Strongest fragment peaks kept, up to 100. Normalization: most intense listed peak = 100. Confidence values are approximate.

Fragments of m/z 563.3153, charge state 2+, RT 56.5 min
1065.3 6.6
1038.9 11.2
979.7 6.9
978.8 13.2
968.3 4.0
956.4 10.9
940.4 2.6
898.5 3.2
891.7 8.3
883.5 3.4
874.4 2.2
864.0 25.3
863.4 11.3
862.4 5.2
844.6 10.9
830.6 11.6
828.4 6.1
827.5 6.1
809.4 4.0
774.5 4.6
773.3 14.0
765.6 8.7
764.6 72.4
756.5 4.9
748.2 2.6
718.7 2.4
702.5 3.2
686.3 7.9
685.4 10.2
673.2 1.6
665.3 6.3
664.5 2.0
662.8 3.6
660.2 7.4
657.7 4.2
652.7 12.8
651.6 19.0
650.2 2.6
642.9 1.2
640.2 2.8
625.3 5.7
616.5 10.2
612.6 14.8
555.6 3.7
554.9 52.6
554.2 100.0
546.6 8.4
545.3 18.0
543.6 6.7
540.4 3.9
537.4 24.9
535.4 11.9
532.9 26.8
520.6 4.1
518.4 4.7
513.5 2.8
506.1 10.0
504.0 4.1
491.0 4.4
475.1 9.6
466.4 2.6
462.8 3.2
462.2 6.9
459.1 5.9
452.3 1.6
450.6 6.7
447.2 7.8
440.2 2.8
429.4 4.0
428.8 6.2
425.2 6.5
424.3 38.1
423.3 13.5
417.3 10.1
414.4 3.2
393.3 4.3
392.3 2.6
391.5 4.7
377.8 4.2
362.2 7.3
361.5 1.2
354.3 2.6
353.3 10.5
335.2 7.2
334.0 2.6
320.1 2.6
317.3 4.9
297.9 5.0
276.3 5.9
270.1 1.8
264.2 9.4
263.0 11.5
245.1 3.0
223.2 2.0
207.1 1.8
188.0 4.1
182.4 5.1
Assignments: 554.2 parent-H2O++; 764.6 y7; 424.3 y4; 537.4 y5; 651.6 y6; 773.3 b7; 978.8 y9; 263.0 b2; 863.4 y8; 844.6 b8; 353.3 y3; 685.4 b6-NH3; 765.6 y7 13C; 362.2 b3; 979.7 y9 13C; 425.2 y4 13C; 827.5 b8-NH3; 756.5 b7-NH3; 702.5 b6; 245.1 b2-H2O; 354.3 y3 13C
Proposed sequence: FDVINLAAEK(+6.02), 0.99
Chemical formula: C45[13C]6H82N12O16 | Calculated mass: 1124.6173 Da | Precursor error: -1.1 ppm | Intensity explained: 43% | Bonds covered: 8 of 9 | Measured neutral mass: 1124.616 Da

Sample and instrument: The sample is from Mus musculus. Conditions of this sample: strain: TtT/GF; material: cultured cells; silac mix: vehicle (light) and SB431542 TGFβ receptor I inhibitor (heavy); fraction: fraction 4. Proteolysis: trypsin. The mass spectrometer was LTQ Orbitrap. Fragments were measured at unit resolution, so match them within 0.5 m/z.